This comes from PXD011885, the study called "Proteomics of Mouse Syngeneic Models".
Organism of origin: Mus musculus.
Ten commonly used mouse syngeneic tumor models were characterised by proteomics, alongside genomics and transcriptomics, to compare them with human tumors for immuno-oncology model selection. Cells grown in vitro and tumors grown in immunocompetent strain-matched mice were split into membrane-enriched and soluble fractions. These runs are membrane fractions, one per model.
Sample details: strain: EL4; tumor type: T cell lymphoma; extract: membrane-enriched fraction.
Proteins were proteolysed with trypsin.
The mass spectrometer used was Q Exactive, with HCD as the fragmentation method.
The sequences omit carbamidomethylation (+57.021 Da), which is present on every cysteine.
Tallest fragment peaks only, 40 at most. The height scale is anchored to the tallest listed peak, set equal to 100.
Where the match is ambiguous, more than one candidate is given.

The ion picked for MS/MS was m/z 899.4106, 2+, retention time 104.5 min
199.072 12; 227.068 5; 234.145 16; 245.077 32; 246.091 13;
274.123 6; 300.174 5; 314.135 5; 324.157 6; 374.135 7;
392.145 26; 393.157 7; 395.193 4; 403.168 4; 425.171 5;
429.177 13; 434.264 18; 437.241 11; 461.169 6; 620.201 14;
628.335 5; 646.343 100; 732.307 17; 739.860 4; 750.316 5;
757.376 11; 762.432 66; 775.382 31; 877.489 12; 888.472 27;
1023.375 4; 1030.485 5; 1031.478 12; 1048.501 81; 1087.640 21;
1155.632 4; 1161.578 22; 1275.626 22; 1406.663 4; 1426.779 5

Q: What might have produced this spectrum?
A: {"EDFMNICIEPDTVSK": "99%"}

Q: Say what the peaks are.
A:
227.068	b2-H2O
234.145	y2
245.077	b2
246.091	int MN
274.123	int IC
314.135	int PDT
374.135	b3-H2O
392.145	b3
393.157	int FMN
403.168	int CIE
434.264	y4
620.201	b5-NH3
628.335	y6-H2O
646.343	y6
732.307	b6-H2O
750.316	b6
757.376	y7-H2O
775.382	y7
888.472	y8
1030.485	y9-H2O
1031.478	y9-NH3
1048.501	y9
1161.578	y10
1275.626	y11
1406.663	y12

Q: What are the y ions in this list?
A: y2, y4, y6, y7, y8, y9, y10, y11 and y12.

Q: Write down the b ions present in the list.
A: b2, b3 and b6.